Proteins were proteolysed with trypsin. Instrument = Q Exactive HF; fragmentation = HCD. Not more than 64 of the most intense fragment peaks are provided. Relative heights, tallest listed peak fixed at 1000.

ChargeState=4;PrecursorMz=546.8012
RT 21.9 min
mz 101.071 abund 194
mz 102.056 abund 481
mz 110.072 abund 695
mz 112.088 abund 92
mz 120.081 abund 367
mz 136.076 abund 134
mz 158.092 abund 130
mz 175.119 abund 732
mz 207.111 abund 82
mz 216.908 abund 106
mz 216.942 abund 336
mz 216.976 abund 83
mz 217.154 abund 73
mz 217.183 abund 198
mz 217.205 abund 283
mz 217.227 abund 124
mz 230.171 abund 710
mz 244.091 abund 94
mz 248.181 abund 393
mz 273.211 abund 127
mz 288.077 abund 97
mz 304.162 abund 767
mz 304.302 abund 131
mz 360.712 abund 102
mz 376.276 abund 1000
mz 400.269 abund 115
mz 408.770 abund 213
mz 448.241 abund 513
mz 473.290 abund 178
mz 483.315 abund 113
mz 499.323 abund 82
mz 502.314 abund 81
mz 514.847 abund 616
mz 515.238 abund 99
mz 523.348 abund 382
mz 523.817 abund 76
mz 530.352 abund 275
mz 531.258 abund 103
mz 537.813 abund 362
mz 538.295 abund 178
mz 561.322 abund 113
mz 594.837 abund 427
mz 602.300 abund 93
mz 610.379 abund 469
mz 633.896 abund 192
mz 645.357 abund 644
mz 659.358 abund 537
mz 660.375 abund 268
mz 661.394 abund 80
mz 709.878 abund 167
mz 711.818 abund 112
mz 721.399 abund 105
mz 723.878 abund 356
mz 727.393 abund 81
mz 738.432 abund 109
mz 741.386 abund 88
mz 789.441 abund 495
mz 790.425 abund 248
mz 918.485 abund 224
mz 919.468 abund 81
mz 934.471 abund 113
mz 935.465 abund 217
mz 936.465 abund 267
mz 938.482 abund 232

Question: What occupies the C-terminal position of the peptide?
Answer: K (lysine).

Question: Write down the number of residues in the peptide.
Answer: 12 residues.

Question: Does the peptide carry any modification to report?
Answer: Yes, it carries a TMT 6/10/11-plex tag on the N-terminus, a TMT 6/10/11-plex tag on K3 and a TMT 6/10/11-plex tag on K12.

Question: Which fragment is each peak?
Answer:
376.276	y1
523.348	y2
610.379	y3
738.432	y4
408.770	b3++
473.290	b4++
537.813	b5++
594.837	b6++
659.358	b7++
723.878	b8++
721.399	y4-NH3
360.712	y4-H2O++
918.485	y11-H2O++
101.071	imm Q
102.056	imm E
120.081	imm F
230.171	tag ion

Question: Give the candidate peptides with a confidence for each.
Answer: (+229.16)-TQK(+229.16)EENEEQSFK(+229.16) [confident]

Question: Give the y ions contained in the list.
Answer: y1, y2, y3 and y4.